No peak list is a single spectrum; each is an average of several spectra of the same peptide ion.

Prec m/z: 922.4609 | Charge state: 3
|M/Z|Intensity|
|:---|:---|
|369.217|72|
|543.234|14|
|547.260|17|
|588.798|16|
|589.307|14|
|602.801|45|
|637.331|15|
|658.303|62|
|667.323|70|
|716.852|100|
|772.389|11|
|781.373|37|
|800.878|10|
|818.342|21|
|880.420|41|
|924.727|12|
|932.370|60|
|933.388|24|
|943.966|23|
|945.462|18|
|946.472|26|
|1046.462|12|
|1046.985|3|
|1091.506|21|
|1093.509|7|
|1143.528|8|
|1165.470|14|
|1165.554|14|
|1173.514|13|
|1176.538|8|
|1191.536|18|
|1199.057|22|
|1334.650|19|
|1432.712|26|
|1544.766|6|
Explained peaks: 369.217 y3, 602.801 b10^2+, 637.331 b5, 658.303 b11-H2O^2+, 667.323 b11^2+, 716.852 y13^2+, 772.389 b13^2+, 781.373 y14^2+, 800.878 b14^2+, 880.420 b7, 945.462 y8, 1091.506 b9, 1165.554 y10, 1199.057 b21^2+, 1432.712 y13
Likeliest peptide: HWITVNEPNIEPIGGYDQGYLPPR [90%]
Modifications: none; Chemical formula: C127H185N33O37; Bond coverage: 9 of 23

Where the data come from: Derived from Zea mays. The method of fragmentation was CID.